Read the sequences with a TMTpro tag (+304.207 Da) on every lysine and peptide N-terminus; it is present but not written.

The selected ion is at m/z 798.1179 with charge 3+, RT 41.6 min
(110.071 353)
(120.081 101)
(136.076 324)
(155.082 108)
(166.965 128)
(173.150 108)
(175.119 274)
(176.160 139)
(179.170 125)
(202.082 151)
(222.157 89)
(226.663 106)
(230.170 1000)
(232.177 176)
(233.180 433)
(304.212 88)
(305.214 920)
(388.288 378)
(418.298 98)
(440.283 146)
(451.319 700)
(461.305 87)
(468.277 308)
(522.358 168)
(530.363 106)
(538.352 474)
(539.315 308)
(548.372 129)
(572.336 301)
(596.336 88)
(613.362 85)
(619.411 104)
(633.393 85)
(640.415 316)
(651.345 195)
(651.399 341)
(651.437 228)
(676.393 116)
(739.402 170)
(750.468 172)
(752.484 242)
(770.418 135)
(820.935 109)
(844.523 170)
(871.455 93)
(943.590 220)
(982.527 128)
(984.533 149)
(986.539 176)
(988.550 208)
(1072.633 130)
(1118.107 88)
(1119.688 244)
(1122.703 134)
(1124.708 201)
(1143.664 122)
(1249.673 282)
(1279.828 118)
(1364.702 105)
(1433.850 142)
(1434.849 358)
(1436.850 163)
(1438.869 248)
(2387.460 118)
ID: YAGKDGYNYTLSK (very strong)
Modifications: only the fixed ones; Monoisotopic mass: 2391.3256 Da; Precursor mass error: +2.6 ppm; Intensity explained: 36%; Protein match: Protein S100-A11 (S100A11, P31949); Location: 24-36; Measured neutral mass: 2391.332 Da; Order not shown by the fragments: G6-N8
Labelled peaks: 305.21 = intact tag, 451.32 = y1, 538.35 = y2, 136.08 = Imm-Y, 468.28 = b1, 539.32 = b2, 572.34 = b5 2+, 1249.67 = y8, 752.48 = y4, 651.44 = y3, 739.40 = b8 2+, 440.28 = a1, 1143.66 = b5, 676.39 = AGKD internal, 820.94 = b9 2+, 1364.70 = y9, 871.46 = b10 2+, 596.34 = b3

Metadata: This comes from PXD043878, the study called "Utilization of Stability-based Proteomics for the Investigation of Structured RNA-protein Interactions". The specimen is from Homo sapiens. The enzyme used for digestion was trypsin. Acquisition: HCD on Orbitrap Exploris 480.